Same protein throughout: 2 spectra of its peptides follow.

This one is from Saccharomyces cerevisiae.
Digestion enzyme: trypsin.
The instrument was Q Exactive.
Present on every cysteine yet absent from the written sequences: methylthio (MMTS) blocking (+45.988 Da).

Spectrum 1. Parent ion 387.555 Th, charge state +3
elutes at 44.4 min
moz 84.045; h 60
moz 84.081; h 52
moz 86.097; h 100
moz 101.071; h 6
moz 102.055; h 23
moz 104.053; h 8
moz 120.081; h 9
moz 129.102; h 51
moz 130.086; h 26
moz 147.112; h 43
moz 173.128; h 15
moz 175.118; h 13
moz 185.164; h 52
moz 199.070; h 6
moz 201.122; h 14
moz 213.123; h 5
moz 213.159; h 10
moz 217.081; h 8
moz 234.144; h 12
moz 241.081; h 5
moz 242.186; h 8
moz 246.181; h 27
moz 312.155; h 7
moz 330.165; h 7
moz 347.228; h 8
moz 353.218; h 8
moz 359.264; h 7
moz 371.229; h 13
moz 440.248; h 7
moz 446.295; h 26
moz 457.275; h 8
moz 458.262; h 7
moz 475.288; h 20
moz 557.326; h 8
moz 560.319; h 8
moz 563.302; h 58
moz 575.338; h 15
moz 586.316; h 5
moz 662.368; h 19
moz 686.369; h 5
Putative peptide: KLESQESLVK
ID confidence: very strong, 99%
Marked peaks:
m/z 147.112: y1
m/z 246.181: y2
m/z 359.264: y3
m/z 446.295: y4
m/z 575.338: y5
m/z 242.186: b2
m/z 371.229: b3
m/z 458.262: b4
m/z 586.316: b5
m/z 129.102: y1-H2O
m/z 130.086: y1-NH3
m/z 557.326: y5-H2O
m/z 686.369: y6-NH3
m/z 353.218: b3-H2O
m/z 440.248: b4-H2O
m/z 312.155: int. LES-H2O
m/z 330.165: int. LES
m/z 84.045: immonium E-H2O
m/z 84.081: immonium K-NH3
m/z 86.097: immonium L/I
m/z 101.071: immonium Q
m/z 102.055: immonium E

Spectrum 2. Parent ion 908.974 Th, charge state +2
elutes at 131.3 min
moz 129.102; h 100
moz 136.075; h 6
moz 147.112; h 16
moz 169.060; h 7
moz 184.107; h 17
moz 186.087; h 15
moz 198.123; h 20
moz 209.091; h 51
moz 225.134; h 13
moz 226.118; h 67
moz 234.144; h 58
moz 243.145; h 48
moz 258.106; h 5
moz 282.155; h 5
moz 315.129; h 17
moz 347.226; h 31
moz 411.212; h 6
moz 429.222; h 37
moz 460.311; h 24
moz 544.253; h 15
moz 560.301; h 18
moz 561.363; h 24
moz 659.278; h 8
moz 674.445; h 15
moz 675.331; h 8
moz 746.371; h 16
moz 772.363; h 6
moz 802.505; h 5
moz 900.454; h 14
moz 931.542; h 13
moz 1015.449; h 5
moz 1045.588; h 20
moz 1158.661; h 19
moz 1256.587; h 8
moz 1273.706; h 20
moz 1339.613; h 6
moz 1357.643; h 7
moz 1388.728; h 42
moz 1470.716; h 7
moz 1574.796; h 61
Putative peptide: NKWDDLNEQLTLLSK
ID confidence: very strong, 99%
Marked peaks:
m/z 147.112: y1
m/z 234.144: y2
m/z 347.226: y3
m/z 460.311: y4
m/z 561.363: y5
m/z 674.445: y6
m/z 802.505: y7
m/z 931.542: y8
m/z 1045.588: y9
m/z 1158.661: y10
m/z 1273.706: y11
m/z 1388.728: y12
m/z 1574.796: y13
m/z 243.145: b2
m/z 429.222: b3
m/z 544.253: b4
m/z 659.278: b5
m/z 772.363: b6
m/z 1015.449: b8
m/z 1256.587: b10
m/z 1357.643: b11
m/z 1470.716: b12
m/z 129.102: y1-H2O
m/z 225.134: b2-H2O
m/z 226.118: b2-NH3
m/z 411.212: b3-H2O
m/z 1339.613: b11-H2O
m/z 900.454: prec-NH3^2
m/z 258.106: int. EQ

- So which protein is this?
  26S proteasome regulatory subunit RPN5 (RPN5, Q12250).

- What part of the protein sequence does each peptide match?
  NKWDDLNEQLTLLSK (70-84), KLESQESLVK (292-301).

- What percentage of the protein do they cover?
  Coverage = 25/445 residues = 6%.